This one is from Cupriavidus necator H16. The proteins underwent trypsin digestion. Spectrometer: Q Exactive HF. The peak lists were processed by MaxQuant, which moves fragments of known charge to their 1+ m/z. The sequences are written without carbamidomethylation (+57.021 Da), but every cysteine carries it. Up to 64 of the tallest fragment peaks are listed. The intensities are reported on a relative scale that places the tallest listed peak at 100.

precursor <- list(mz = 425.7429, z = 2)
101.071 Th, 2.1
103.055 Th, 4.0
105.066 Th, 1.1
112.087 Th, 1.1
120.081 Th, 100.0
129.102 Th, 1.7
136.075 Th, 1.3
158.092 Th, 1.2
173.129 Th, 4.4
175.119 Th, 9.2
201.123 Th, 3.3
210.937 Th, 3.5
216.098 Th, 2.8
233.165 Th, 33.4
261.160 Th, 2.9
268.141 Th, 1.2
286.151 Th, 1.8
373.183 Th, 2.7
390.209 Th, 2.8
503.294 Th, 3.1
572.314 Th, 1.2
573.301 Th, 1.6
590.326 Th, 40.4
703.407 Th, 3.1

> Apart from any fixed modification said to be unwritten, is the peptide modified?
Negative.

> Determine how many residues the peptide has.
The peptide has 7 residues.

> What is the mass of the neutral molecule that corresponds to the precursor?
It comes to 849.471 Da, via (m/z − 1.00728) × 2.

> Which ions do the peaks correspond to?
y1 +R 175.119 | y3 +SQ 390.209 | y4 +L 503.294 | y5 +S 590.326 | y6 +I 703.407 | b2 +FI 261.160 | y1-NH3 158.092 | y2-NH3 286.151 | y3-NH3 373.183 | y5-H2O 572.314 | y5-NH3 573.301 | a2 233.165 | int(IS-CO) 173.129 | int(IS) 201.123 | int(SQ) 216.098 | imm Q 101.071 | imm R-NH3 112.087 | imm F 120.081

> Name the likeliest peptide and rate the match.
1) FISLSQR, very strong

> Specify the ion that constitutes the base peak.
m/z 120.081 is due to imm F, that is, the immonium ion of phenylalanine.

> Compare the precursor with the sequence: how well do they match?
Compared with the calculated m/z (425.7427), the error amounts to +0.5 ppm.

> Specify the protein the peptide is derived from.
2-isopropylmalate synthase (leuA, Q0KCT8), residues 395 to 401.

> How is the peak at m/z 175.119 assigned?
m/z 175.119 is assigned as y1, that is, the last residue (R), charge 1+.